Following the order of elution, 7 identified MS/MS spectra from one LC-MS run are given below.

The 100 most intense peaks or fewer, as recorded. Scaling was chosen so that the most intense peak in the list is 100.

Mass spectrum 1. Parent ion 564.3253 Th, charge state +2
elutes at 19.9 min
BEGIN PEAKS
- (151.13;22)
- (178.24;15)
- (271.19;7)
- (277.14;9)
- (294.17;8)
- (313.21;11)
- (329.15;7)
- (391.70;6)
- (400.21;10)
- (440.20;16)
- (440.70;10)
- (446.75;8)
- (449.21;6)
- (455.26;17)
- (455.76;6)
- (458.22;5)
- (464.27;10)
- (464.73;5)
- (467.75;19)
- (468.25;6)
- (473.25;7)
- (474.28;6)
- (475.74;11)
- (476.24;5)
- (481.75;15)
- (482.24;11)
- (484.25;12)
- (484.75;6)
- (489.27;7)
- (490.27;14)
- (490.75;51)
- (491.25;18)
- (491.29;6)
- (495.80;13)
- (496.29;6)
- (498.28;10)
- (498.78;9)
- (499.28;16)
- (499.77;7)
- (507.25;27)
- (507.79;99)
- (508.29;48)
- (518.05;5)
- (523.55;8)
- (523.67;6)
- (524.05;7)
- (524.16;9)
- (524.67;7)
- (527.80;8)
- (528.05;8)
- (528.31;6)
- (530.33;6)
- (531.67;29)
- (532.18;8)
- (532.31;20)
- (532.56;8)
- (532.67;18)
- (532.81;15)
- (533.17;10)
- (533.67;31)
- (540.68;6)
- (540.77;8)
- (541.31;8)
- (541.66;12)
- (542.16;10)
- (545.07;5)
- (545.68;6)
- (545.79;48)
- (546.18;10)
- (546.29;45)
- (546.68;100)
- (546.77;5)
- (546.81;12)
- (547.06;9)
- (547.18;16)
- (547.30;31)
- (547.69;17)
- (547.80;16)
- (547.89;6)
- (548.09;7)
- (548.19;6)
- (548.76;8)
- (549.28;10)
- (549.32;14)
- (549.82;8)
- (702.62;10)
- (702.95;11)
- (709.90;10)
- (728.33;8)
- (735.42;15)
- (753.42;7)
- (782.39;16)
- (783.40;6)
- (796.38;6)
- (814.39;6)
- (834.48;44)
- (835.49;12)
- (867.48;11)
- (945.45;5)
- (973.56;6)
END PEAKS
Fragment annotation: y6 735.42; y7 +V 834.48; y8²⁺ +R 495.80; b2 +HR 294.17; b6 753.42; b7²⁺ +R 455.26; y8-NH3 973.56; b2-NH3 277.14; b7-NH3²⁺ 446.75; b8-NH3²⁺ 490.27; b7²⁺ 13C 455.76; y8²⁺ 13C 496.29; y7 13C 835.49
Proposed peptides:
- HRVFVNRSL | high, 90%
Chemical formula: C50H82N18O12
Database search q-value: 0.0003

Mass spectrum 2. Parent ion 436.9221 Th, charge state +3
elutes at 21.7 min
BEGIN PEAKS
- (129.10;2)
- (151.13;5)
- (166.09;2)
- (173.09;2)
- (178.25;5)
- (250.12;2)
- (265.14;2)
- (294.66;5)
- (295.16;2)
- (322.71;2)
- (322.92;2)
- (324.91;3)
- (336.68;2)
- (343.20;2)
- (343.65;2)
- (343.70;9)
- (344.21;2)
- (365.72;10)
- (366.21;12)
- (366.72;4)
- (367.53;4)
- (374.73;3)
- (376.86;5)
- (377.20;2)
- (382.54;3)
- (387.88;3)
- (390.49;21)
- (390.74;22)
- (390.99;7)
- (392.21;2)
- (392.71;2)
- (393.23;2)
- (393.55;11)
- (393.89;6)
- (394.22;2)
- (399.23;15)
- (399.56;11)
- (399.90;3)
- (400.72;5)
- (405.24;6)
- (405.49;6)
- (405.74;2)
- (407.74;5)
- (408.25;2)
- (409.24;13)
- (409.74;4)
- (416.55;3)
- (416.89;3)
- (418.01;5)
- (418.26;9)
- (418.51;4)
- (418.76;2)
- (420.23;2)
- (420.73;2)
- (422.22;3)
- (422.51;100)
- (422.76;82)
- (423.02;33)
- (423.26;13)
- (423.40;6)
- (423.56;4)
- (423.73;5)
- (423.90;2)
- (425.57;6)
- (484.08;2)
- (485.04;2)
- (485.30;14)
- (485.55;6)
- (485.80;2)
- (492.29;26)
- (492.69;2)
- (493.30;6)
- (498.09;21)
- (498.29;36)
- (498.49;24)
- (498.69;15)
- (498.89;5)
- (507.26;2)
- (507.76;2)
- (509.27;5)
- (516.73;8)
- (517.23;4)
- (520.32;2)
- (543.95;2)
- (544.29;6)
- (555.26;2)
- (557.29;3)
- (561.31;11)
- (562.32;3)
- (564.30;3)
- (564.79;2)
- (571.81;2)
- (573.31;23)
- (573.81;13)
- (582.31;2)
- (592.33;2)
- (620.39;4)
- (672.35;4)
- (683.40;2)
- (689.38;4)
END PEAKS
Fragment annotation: y4 492.29; y5 +K 620.39; y6²⁺ +Q 374.73; b4 561.31; b5 +Q 689.38; b6²⁺ +K 409.24; y6-NH3²⁺ 366.21; b4-NH3 544.29; b5-NH3 672.35; b5-NH3²⁺ 336.68; b6-NH3²⁺ 400.72; y6-NH3²⁺ 13C 366.72; b6²⁺ 13C 409.74; y4 13C 493.30; b4 13C 562.32
Proposed peptides:
- KRFEQKGFRL | high, 90%
Chemical formula: C60H97N19O14
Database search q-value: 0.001

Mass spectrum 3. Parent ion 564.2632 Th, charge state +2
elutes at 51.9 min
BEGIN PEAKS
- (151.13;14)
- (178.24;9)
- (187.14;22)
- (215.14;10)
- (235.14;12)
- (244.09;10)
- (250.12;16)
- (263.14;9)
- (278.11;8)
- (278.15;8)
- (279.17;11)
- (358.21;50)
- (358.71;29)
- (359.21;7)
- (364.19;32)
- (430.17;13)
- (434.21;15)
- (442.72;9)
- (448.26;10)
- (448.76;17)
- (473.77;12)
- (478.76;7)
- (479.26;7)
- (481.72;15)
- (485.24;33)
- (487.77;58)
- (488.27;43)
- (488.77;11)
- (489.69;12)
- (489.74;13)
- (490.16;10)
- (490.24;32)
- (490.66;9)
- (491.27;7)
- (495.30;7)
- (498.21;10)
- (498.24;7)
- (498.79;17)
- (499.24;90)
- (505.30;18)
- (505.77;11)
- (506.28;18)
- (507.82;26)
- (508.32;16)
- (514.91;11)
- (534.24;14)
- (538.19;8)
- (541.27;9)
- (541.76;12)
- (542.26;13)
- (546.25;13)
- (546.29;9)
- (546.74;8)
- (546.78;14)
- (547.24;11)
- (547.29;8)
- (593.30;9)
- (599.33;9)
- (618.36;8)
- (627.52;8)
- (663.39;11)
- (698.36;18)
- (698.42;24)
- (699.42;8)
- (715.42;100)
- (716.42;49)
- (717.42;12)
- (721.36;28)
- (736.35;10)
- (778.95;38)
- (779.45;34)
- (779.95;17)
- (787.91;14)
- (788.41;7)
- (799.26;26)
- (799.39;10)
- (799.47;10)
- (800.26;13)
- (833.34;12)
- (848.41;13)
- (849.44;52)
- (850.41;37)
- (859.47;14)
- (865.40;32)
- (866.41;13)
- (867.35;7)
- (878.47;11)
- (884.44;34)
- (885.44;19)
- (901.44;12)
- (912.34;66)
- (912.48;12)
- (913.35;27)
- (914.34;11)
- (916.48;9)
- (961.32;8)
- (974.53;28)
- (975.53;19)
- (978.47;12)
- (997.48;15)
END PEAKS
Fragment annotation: y2 +KM 278.15; y4 +VA 448.26; y6 +SY 698.36; y7 +W 884.44; y7²⁺ 442.72; b2 +NE 244.09; b3 +W 430.17; b8 978.47; b8²⁺ 489.74; y7-NH3²⁺ 434.21; y8-H2O²⁺ 498.24; b7-NH3 833.34; y7 13C 885.44
Proposed peptides:
- NEWSYVAKM | high, 90%
Chemical formula: C51H74N12O15S
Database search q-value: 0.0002

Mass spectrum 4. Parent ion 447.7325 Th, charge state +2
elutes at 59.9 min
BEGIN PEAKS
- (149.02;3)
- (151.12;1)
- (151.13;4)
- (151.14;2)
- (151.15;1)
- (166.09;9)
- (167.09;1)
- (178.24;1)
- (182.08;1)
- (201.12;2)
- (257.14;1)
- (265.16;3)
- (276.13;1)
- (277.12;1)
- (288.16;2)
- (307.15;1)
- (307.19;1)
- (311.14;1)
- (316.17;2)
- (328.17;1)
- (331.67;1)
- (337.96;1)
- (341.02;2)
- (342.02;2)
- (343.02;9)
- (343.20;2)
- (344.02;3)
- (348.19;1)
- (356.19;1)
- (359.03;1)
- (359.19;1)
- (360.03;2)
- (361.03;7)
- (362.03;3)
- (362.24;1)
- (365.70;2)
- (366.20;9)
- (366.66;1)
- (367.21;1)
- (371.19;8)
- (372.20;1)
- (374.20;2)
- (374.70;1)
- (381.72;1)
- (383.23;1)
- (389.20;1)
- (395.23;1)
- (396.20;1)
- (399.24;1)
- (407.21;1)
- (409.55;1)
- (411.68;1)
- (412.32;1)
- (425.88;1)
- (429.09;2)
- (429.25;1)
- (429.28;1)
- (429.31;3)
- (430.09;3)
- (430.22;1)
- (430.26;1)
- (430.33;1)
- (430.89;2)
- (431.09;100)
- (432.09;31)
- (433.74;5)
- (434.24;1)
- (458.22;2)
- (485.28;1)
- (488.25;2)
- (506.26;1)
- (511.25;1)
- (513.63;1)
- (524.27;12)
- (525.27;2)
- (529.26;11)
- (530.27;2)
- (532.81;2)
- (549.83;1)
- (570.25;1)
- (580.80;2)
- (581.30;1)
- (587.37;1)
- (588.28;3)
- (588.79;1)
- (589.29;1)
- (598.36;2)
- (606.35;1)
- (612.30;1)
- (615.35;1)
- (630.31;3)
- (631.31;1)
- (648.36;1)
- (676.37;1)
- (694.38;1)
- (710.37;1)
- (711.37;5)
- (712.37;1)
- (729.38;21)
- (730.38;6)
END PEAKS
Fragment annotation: y1 +F 166.09; y2 +V 265.16; y3 +T 366.20; y5 +SA 524.27; y7 +GI 694.38; b4 371.19; b5 +S 458.22; b6 +A 529.26; b7 +T 630.31; b8 +V 729.38; y3-H2O 348.19; y5-H2O 506.26; y7-H2O 676.37; b6-H2O 511.25; b7-H2O 612.30; b8-H2O 711.37; a4 343.20; SATV internal 359.19; y1 13C 167.09; y3 13C 367.21; b4 13C 372.20; y5 13C 525.27; b6 13C 530.27; b7 13C 631.31; b8-H2O 13C 712.37; b8 13C 730.38
Proposed peptides:
- AEGISATVF | very high, 99%
Chemical formula: C40H63N9O14
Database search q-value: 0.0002

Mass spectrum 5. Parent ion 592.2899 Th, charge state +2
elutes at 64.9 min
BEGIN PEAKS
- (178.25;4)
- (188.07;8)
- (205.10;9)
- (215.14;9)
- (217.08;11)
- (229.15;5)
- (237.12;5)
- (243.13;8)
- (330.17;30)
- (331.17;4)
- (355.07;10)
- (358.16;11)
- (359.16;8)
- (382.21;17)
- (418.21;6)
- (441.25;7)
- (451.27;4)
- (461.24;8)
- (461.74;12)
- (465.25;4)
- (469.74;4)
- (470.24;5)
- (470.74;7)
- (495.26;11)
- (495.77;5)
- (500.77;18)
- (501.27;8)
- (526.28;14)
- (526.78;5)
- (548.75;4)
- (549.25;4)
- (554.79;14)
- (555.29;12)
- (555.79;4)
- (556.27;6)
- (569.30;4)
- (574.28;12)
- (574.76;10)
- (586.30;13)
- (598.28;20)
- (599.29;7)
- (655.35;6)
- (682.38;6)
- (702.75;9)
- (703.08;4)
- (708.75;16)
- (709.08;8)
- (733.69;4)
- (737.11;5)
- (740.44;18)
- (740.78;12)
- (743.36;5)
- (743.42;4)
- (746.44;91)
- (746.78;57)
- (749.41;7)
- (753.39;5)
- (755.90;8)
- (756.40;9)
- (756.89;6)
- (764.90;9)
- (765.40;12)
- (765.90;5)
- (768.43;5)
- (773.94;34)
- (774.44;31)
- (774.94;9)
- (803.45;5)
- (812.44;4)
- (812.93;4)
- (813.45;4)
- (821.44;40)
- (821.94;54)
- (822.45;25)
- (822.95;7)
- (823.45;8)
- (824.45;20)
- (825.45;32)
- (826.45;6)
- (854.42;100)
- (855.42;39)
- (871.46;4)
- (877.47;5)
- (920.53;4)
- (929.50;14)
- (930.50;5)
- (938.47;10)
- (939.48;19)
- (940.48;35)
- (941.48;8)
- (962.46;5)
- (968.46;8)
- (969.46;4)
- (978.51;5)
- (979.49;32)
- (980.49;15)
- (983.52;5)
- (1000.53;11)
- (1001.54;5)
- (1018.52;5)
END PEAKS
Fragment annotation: y1 +W 205.10; y5 586.30; y8 +PGN 854.42; b2 +SE 217.08; b3 +L 330.17; b6 +PGN 598.28; b10 979.49; b10-NH3 962.46; b3 13C 331.17; b6 13C 599.29; y8 13C 855.42; b10 13C 980.49
Proposed peptides:
- SELPGNPNAVW | high, 90%
Chemical formula: C53H78N14O17
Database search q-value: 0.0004

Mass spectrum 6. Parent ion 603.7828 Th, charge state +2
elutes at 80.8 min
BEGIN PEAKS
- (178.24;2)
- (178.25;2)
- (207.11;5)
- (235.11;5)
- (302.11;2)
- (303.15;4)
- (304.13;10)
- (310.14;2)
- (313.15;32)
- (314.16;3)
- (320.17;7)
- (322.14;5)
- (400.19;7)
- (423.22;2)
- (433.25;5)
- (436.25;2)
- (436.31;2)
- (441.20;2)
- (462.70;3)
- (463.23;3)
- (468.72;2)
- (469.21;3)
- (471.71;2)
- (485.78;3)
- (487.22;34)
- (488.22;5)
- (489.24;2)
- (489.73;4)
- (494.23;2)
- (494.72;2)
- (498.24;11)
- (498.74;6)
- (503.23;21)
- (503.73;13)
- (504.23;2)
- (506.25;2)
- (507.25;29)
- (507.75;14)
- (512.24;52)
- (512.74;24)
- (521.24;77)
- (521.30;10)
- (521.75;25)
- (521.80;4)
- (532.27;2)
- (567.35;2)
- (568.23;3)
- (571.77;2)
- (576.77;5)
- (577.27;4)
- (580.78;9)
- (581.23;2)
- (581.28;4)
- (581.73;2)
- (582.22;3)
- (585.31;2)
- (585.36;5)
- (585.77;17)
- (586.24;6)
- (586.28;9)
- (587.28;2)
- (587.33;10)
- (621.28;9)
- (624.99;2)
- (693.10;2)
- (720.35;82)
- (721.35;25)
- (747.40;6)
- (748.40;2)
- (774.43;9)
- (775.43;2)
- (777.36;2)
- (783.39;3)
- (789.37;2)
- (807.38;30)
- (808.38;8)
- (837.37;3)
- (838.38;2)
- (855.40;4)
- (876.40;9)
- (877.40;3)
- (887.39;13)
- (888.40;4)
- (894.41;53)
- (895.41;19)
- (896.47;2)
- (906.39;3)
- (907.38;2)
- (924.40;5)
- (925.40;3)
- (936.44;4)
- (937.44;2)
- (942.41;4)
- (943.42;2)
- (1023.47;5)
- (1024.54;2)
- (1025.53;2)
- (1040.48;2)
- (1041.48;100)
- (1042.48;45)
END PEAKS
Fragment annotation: y2 +FF 313.15; y3 +S 400.19; y4 +S 487.22; y5 +V 586.28; y7 +WD 887.39; b2 +YR 320.17; b3 +W 506.25; b4 +D 621.28; b5 +V 720.35; b6 +S 807.38; b7 +S 894.41; b8 +F 1041.48; b8²⁺ 521.24; y4-H2O 469.21; b2-NH3 303.15; b6-H2O 789.37; b7-H2O 876.40; b8-H2O 1023.47; b8-H2O²⁺ 512.24; SF-CO internal 207.11; SF internal 235.11; WD internal 302.11; SSF-H2O internal 304.13; SSF internal 322.14; y2 13C 314.16; y4 13C 488.22; b8-H2O²⁺ 13C 512.74; b8²⁺ 13C 521.75; y5 13C 587.28; b5 13C 721.35; b6 13C 808.38; b7-H2O 13C 877.40; y7 13C 888.40; b7 13C 895.41; b8 13C 1042.48
Proposed peptides:
- YRWDVSSFF | very high, 99%
Chemical formula: C59H75N13O15
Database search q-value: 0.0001

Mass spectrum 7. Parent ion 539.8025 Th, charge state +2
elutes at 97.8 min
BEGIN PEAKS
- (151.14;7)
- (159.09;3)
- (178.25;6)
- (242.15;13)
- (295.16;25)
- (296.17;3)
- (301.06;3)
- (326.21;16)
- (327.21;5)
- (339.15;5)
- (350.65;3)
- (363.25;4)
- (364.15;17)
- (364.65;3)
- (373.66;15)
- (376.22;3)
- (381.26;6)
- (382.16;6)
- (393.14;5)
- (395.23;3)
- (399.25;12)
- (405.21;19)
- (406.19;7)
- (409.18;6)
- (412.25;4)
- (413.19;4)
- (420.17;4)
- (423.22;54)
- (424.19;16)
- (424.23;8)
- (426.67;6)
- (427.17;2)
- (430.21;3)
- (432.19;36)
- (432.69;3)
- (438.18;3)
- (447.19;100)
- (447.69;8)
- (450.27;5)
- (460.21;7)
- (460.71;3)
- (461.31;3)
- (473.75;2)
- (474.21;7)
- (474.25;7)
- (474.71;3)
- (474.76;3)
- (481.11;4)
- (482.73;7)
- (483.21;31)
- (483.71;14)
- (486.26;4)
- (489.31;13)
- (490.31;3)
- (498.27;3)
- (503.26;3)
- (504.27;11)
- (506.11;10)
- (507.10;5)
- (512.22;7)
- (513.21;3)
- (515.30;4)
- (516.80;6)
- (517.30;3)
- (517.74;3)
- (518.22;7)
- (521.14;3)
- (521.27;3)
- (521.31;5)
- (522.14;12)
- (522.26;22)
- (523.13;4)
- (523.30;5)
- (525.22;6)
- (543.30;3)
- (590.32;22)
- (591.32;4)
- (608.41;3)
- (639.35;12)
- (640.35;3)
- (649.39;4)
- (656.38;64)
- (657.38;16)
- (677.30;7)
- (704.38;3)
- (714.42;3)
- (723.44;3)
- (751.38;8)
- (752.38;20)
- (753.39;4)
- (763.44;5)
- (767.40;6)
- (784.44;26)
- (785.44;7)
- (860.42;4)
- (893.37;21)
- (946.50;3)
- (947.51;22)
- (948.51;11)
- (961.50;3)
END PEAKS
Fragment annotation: y2 +YI 295.16; y3 +Q 423.22; y5 +LI 649.39; y6 +N 763.44; b4 430.21; b5 +L 543.30; b6 +I 656.38; b7 +Q 784.44; b8 +Y 947.51; y3-H2O 405.21; y3-NH3 406.19; b4-NH3 413.19; b6-NH3 639.35; a5 515.30; y2 13C 296.17; y3 13C 424.23; b6-NH3 13C 640.35; b6 13C 657.38; b7 13C 785.44; b8 13C 948.51
Proposed peptides:
- ALMNLIQYI | very high, 99%
Chemical formula: C50H83N11O13S
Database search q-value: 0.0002

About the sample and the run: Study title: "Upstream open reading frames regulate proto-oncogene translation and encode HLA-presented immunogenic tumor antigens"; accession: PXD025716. The sample derives from Homo sapiens. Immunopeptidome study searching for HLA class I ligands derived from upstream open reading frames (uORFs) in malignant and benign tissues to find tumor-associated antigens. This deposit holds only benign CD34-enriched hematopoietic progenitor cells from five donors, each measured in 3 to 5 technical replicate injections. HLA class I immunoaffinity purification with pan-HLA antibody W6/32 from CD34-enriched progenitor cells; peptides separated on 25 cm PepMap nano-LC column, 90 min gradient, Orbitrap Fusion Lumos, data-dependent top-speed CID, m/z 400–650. Sample details: material: CD34-enriched hematopoietic progenitor cells from mobilized blood; clinical group: benign (no hematological malignancy); extract: HLA class I peptides (W6/32 immunoaffinity); method: nano-LC-MS/MS, Orbitrap Fusion Lumos, CID, positive. Enzyme: none (no digestion step). These are CID spectra.